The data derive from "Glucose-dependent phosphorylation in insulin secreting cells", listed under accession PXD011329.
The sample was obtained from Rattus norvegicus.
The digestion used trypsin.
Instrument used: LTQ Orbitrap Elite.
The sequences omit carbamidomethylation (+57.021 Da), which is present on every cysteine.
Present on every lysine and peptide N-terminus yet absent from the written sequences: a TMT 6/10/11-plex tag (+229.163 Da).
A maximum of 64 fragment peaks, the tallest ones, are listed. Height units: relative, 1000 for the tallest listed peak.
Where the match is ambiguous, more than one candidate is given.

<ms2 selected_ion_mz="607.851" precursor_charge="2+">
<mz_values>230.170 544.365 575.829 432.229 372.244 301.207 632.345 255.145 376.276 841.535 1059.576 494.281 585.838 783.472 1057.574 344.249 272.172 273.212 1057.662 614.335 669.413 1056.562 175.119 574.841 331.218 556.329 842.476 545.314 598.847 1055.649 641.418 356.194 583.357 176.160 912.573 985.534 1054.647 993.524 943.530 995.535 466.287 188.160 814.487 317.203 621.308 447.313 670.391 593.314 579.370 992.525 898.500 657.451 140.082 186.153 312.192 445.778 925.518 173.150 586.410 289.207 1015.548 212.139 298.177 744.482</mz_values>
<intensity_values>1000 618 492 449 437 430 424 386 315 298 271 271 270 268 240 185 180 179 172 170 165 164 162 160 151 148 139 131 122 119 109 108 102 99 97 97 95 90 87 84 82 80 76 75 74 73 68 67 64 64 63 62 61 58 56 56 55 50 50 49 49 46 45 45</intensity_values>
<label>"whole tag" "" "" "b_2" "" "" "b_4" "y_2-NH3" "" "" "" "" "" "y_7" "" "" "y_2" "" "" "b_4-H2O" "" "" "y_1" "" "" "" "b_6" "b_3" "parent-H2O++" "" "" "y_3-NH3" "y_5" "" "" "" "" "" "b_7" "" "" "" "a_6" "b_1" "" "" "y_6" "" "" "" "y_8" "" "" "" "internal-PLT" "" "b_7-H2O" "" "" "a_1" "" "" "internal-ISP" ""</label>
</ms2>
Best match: SDISPLTPR
Match probability: 0.99
Elemental formula: C50[13C]4H92N13[15N]O17; Matched intensity: 38%; Precursor neutral mass: 1213.687 Da; Stretches of unproven order: P5-L6